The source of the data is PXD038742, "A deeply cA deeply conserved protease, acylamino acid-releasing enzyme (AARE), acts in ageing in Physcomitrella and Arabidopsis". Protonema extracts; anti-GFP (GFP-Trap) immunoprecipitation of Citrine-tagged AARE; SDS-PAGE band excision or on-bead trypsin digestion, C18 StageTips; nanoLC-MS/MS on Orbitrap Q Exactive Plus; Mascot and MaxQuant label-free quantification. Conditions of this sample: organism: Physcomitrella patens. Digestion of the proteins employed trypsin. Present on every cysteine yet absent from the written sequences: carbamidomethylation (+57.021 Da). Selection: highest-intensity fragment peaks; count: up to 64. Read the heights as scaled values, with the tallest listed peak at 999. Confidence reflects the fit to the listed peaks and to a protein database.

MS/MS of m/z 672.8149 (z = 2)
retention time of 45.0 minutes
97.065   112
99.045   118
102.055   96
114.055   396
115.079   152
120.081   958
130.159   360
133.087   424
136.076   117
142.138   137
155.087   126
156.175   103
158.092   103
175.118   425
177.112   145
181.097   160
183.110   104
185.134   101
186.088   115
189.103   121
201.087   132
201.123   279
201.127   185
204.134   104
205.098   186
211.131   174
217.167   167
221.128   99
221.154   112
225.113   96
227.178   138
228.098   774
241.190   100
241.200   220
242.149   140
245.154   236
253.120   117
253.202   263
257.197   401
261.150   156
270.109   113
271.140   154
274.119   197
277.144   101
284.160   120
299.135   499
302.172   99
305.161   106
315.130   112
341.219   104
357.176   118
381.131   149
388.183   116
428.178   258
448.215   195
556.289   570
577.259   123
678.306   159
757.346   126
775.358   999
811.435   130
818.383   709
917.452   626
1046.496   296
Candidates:
#1 (+42.01)-ANAEVFDSFFR (confidence 0.99)
Mods: acetylation on the N-terminus | Theoretical neutral mass: 1343.6146 Da | Precursor mass error: +0.5 ppm | Matched intensity: 43% | Bonds covered: 7 of 10 | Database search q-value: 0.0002 | Order not shown by the fragments: F6-D7, S8-F10
Peak labels: Imm-F 120.081 | b2 228.098 | y6 818.383 | y7 917.452 | y4 556.289 | b3 299.135 | y1 175.118 | b1 114.055 | y8 1046.496 | b4 428.178 | a3 271.140 | AE internal 201.087 | NA internal 186.088 | NAE internal 315.130 | y2-NH3 305.161 | y1-NH3 158.092 | Imm-E 102.055
Further peaks fit a co-eluting peptide: STLLNLLAGDLQPTEGESR (3+), giving b3 302.172 | y4 448.215 | y5 577.259 | y6 678.306 | y7 775.358